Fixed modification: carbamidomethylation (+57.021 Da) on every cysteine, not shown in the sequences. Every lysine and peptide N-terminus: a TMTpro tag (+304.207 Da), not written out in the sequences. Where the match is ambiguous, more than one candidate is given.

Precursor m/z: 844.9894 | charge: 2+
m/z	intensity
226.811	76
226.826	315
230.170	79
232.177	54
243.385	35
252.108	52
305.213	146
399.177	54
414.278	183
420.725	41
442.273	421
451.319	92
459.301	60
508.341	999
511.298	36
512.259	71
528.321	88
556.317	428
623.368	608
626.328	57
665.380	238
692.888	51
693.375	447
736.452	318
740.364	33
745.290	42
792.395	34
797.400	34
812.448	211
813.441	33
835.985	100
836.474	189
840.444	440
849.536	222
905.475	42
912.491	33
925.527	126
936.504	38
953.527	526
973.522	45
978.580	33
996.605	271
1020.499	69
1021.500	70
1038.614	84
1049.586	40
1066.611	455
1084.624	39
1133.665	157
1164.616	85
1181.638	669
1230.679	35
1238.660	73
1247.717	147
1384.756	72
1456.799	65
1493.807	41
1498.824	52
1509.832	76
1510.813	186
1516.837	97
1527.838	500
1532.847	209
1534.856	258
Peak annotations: {"451.319": "y1 +K", "508.341": "y2 +G", "623.368": "y3 +N[Deamidated]", "736.452": "y4 +L", "849.536": "y5 +L", "996.605": "y6 +F", "1133.665": "y7 +H", "1247.717": "y8 +N", "442.273": "b1 +H", "556.317": "b2 +N", "693.375": "b3 +H", "840.444": "b4 +F", "420.725": "b4(2+)", "953.527": "b5 +L", "1066.611": "b6 +L", "1181.638": "b7 +N[Deamidated]", "1238.660": "b8 +G", "1230.679": "y8-NH3", "936.504": "b5-NH3", "1049.586": "b6-NH3", "1164.616": "b7-NH3", "414.278": "a1", "528.321": "a2", "665.380": "a3", "812.448": "a4", "925.527": "a5", "1038.614": "a6", "835.985": "p-H2O(2+)", "836.474": "p-NH3(2+)", "252.108": "internal NH", "399.177": "internal NHF", "512.259": "internal NHFL", "305.213": "intact tag"}
Peptide call: HNHFLLN[Deamidated]GK
Confidence in the match: 0.99
Mods: deamidation on N7; Share of listed intensity explained: 74%; Bonds covered: 8 of 8; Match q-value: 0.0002; Protein match: Small ribosomal subunit protein uS4A (rpsD1, Q6MJ35); Location: 122-130; Measured neutral mass: 1687.964 Da; Residues whose order the peaks leave open: none

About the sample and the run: Peptides were generated by digestion with trypsin. What were the spectra measured on? Orbitrap Fusion Lumos.